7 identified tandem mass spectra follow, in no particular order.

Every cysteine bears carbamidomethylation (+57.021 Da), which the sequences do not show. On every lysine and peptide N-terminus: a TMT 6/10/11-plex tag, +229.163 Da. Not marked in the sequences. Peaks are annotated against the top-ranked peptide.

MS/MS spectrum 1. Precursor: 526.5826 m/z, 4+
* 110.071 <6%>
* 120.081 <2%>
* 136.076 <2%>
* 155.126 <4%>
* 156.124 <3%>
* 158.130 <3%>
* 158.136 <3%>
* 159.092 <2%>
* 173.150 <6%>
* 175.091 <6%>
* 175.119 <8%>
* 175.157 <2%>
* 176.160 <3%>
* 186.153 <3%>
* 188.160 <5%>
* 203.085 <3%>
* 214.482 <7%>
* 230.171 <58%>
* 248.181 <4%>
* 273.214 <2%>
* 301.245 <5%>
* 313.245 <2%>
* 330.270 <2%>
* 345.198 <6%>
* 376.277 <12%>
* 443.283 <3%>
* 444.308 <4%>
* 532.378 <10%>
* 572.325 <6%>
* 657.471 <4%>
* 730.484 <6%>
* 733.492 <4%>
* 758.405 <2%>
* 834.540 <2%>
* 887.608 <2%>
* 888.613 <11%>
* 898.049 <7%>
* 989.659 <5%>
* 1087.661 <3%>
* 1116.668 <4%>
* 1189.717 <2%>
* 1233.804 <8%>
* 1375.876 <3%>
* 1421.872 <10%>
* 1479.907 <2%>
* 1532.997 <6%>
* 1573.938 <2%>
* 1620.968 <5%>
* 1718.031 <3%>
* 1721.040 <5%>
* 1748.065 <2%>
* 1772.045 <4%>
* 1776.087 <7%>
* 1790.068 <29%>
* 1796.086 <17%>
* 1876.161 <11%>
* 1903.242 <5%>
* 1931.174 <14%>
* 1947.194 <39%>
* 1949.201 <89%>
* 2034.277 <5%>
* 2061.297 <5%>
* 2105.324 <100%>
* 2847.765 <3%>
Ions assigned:
m/z 376.28: y1 +K
m/z 887.61: y4 +PGK
m/z 444.31: y4++
m/z 443.28: b2 +VN
m/z 572.33: b3 +E
m/z 758.41: b4 +W
m/z 301.25: a1
m/z 159.09: Imm-W
m/z 230.17: whole tag
Call: VNEWKTPGKK (probable, 90%)
Precursor mass error: -0.5 ppm

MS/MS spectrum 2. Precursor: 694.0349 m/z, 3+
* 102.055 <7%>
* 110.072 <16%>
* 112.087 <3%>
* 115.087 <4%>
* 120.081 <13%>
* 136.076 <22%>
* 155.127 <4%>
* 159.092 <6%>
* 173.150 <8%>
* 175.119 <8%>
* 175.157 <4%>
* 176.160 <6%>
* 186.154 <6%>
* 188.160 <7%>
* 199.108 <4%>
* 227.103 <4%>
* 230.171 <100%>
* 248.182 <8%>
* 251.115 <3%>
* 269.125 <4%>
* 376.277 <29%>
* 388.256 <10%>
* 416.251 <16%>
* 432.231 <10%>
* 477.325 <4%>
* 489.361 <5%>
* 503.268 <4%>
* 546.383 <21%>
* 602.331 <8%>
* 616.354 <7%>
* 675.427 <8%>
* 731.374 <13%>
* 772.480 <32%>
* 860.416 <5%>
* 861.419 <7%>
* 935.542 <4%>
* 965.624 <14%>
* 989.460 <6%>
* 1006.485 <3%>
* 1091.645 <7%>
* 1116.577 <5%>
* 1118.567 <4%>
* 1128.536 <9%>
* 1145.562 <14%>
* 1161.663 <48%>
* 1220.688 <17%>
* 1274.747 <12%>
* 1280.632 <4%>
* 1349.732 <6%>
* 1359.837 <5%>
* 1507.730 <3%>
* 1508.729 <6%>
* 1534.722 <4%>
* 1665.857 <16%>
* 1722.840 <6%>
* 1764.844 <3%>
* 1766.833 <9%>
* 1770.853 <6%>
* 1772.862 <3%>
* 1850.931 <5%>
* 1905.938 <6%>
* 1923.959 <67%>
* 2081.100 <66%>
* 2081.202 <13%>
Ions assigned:
m/z 376.28: y1 +K
m/z 489.36: y2 +I
m/z 546.38: y3 +G
m/z 675.43: y4 +E
m/z 772.48: y5 +P
m/z 935.54: y6 +Y
m/z 1091.65: y7 +R
m/z 1220.69: y8 +E
m/z 1349.73: y9 +E
m/z 416.25: b1 +W
m/z 602.33: b2 +W
m/z 731.37: b3 +E
m/z 860.42: b4 +E
m/z 989.46: b5 +E
m/z 1145.56: b6 +R
m/z 1534.72: b9 +YPE
m/z 1128.54: b6-NH3
m/z 388.26: a1
m/z 102.06: Imm-E
m/z 112.09: Imm-R-NH3
m/z 136.08: Imm-Y
m/z 159.09: Imm-W
m/z 230.17: whole tag
Call: WWEEERYPEGIK (confident, 99%)
Precursor mass error: -0.1 ppm

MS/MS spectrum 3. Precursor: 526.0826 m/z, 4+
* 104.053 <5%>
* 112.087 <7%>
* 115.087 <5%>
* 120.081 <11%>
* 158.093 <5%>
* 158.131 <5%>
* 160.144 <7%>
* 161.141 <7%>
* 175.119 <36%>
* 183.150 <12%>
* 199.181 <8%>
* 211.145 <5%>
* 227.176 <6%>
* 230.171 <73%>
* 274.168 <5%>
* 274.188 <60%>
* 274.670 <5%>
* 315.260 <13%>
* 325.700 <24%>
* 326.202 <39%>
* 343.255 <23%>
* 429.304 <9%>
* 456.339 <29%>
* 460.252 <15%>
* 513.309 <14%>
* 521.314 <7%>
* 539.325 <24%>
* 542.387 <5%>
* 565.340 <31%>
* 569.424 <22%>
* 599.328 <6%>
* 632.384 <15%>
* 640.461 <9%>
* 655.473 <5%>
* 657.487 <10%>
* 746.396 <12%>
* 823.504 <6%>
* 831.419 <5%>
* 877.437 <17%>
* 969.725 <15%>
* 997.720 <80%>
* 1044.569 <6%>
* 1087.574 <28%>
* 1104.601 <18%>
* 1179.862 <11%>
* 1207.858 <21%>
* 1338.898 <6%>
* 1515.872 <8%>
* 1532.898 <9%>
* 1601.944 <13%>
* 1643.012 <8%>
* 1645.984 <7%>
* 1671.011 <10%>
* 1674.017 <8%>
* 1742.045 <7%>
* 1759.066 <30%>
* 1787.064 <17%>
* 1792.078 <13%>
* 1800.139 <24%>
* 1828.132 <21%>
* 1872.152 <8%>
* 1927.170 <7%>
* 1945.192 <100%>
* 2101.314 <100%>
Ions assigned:
m/z 175.12: y1 +R
m/z 274.19: y2 +V
m/z 460.25: y4 +GE
m/z 1104.60: y9
m/z 1532.90: y11 +AK
m/z 1645.98: y12 +I
m/z 1759.07: y13 +L
m/z 343.26: b1 +I
m/z 456.34: b2 +L
m/z 569.42: b3 +I
m/z 640.46: b4 +A
m/z 997.72: b5 +K
m/z 1207.86: b7 +PI
m/z 1338.90: b8 +M
m/z 1828.13: b12
m/z 158.09: y1-NH3
m/z 599.33: y5-NH3
m/z 746.40: y6-NH3
m/z 877.44: y7-NH3
m/z 1087.57: y9-NH3
m/z 1515.87: y11-NH3
m/z 1742.05: y13-NH3
m/z 315.26: a1
m/z 969.73: a5
m/z 1179.86: a7
m/z 1800.14: a12
m/z 2101.31: precursor
m/z 183.15: int(PI-CO)
m/z 199.18: int(LI-CO)
m/z 211.15: int(PI)
m/z 227.18: int(LI)
m/z 429.30: int(AK)
m/z 542.39: int(IAK)
m/z 655.47: int(LIAK)
m/z 104.05: Imm-M
m/z 112.09: Imm-R-NH3
m/z 120.08: Imm-F
m/z 230.17: whole tag
Call: ILIAKPIMFRGEVR (confident, 99%)
Precursor mass error: +0.1 ppm

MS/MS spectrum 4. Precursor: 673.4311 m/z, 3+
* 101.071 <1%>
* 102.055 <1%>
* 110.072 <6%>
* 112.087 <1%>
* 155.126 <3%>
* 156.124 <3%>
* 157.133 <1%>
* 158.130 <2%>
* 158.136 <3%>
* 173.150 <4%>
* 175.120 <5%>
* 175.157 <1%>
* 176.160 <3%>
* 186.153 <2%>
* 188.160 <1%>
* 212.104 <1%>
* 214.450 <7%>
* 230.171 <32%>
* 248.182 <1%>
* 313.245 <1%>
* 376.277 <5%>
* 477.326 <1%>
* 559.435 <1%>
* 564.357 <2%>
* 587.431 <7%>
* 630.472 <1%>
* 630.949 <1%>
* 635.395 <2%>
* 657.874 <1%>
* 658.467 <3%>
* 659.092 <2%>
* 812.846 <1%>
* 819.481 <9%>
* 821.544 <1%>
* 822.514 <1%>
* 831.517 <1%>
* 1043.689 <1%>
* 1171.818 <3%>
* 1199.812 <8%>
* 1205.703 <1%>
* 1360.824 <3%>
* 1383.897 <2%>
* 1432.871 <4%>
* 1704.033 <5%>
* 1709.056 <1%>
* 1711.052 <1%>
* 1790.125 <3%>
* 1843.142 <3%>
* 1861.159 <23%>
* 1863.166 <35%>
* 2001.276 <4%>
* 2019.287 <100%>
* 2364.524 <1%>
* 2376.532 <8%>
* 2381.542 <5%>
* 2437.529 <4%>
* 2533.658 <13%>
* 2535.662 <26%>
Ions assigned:
m/z 376.28: y1 +K
m/z 477.33: y2 +T
m/z 564.36: y3 +S
m/z 635.40: y4 +A
m/z 819.48: y6 +PS
m/z 1360.82: y9 +PSK
m/z 587.43: b1 +K
m/z 658.47: b2 +A
m/z 1199.81: b5 +PSK
m/z 1383.90: b7 +PS
m/z 559.44: a1
m/z 630.47: a2
m/z 1171.82: a5
m/z 230.17: whole tag
Call: KAPSKPSASTK (probable, 90%)
Precursor mass error: +0.4 ppm

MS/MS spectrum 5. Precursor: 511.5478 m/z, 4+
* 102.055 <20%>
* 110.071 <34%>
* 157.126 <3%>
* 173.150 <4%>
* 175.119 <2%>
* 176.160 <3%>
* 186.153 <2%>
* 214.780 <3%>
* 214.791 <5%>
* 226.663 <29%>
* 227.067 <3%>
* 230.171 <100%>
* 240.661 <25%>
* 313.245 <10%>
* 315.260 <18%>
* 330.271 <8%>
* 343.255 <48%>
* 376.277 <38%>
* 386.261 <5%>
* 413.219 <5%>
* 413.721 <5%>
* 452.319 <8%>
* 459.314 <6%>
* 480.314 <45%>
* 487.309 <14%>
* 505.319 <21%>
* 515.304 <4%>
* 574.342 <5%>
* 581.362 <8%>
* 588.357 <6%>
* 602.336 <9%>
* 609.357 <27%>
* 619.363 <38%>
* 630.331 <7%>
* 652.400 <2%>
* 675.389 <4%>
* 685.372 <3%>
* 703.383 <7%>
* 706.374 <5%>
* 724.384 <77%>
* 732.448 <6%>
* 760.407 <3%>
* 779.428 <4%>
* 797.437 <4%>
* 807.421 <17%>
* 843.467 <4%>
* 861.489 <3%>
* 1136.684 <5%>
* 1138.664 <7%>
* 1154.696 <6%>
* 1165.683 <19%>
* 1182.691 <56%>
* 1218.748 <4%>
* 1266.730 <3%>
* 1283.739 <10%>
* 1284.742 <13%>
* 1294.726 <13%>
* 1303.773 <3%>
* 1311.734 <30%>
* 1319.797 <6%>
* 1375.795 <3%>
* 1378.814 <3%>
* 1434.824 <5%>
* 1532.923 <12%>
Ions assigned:
m/z 376.28: y1 +K
m/z 505.32: y2 +E
m/z 619.36: y3 +N
m/z 732.45: y4 +I
m/z 861.49: y5 +E
m/z 1218.75: y6 +K
m/z 1319.80: y7 +T
m/z 1434.82: y8 +D
m/z 343.26: b1 +I
m/z 480.31: b2 +H
m/z 240.66: b2++
m/z 609.36: b3 +E
m/z 724.38: b4 +D
m/z 413.22: b5++ +T
m/z 1182.69: b6 +K
m/z 1311.73: b7 +E
m/z 487.31: y2-H2O
m/z 602.34: y3-NH3
m/z 706.37: b4-H2O
m/z 807.42: b5-H2O
m/z 315.26: a1
m/z 452.32: a2
m/z 581.36: a3
m/z 1154.70: a6
m/z 1283.74: a7
m/z 459.31: int(TK)
m/z 574.34: int(DTK)
m/z 588.36: int(TKE)
m/z 703.38: int(EDTK)
m/z 102.06: Imm-E
m/z 110.07: Imm-H
m/z 230.17: whole tag
m/z 413.72: b5++ M+1
m/z 1284.74: a7 M+1
Call: IHEDTKEINEK (confident, 99%)
Precursor mass error: +0.2 ppm

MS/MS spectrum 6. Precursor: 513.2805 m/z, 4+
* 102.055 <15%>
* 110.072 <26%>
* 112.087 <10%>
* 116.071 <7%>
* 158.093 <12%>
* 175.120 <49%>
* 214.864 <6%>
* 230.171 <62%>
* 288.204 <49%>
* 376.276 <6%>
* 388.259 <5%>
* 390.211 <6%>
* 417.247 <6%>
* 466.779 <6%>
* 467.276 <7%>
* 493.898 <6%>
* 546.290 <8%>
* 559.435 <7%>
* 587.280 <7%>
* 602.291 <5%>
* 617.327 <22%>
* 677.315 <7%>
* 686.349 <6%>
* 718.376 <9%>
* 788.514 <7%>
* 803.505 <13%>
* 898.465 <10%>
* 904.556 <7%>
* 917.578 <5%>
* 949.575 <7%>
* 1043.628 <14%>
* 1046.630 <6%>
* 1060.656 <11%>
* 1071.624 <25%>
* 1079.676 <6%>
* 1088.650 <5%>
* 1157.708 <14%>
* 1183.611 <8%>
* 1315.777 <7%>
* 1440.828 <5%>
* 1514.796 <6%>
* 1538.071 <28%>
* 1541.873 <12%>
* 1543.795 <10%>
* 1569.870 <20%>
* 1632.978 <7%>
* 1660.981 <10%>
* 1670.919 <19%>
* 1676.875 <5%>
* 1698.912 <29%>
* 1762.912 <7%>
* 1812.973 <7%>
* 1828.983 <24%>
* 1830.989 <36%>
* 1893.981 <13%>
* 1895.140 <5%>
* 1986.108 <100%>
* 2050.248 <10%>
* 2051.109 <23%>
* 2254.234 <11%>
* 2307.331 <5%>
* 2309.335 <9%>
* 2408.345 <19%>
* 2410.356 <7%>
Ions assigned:
m/z 175.12: y1 +R
m/z 288.20: y2 +L
m/z 417.25: y3 +E
m/z 546.29: y4 +E
m/z 617.33: y5 +A
m/z 718.38: y6 +T
m/z 803.51: b3 +KSE
m/z 466.78: b4++ +E
m/z 1088.65: b5 +R
m/z 1762.91: b11
m/z 158.09: y1-NH3
m/z 898.47: y8-CH4SO
m/z 1183.61: y10-CH4SO
m/z 1071.62: b5-NH3
m/z 1440.83: b9-CH4SO
m/z 1569.87: b10-CH4SO
m/z 1698.91: b11-CH4SO
m/z 559.44: a1
m/z 1060.66: a5
m/z 102.06: Imm-E
m/z 112.09: Imm-R-NH3
m/z 230.17: whole tag
Call: KSEERPM[Oxidation]TAEELR (confident, 99%)
Precursor mass error: -0.1 ppm

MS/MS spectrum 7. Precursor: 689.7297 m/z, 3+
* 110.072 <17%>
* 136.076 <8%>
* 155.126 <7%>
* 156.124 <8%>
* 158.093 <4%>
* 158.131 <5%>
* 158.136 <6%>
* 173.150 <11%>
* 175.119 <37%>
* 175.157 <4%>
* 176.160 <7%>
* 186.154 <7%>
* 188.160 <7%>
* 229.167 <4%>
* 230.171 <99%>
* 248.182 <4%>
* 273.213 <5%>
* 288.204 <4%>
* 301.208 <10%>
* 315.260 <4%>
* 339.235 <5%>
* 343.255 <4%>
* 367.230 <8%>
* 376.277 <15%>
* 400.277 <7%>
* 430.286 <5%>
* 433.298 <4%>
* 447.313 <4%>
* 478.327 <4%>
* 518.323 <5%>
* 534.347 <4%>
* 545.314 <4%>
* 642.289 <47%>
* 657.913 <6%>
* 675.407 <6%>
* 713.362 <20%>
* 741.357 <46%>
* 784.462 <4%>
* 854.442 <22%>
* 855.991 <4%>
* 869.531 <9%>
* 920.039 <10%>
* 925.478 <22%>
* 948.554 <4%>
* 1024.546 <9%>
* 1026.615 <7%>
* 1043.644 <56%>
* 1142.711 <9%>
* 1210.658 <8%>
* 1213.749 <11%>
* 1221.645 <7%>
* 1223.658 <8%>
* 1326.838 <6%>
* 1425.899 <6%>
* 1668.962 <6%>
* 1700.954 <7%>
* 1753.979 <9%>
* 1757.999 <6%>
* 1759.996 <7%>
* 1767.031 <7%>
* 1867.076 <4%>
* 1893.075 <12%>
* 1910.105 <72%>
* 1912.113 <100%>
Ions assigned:
m/z 175.12: y1 +R
m/z 1043.64: y7
m/z 1142.71: y8 +V
m/z 1213.75: y9 +A
m/z 1326.84: y10 +L
m/z 1425.90: y11 +V
m/z 1700.95: y13 +CD
m/z 367.23: b1 +H
m/z 642.29: b3 +CD
m/z 741.36: b4 +V
m/z 854.44: b5 +L
m/z 925.48: b6 +A
m/z 1024.55: b7 +V
m/z 1893.08: b13
m/z 158.09: y1-NH3
m/z 1026.62: y7-NH3
m/z 339.24: a1
m/z 713.36: a4
m/z 869.53: int(PVKVTD)
m/z 110.07: Imm-H
m/z 230.17: whole tag
Call: HCDVLAVPVKVTDR (confident, 99%)
Precursor mass error: -1.9 ppm

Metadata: The sample is from Homo sapiens. The digesting enzyme was trypsin. MS/MS acquired on Q Exactive HF-X. The software merged each recognised isotope cluster into one peak at charge 1.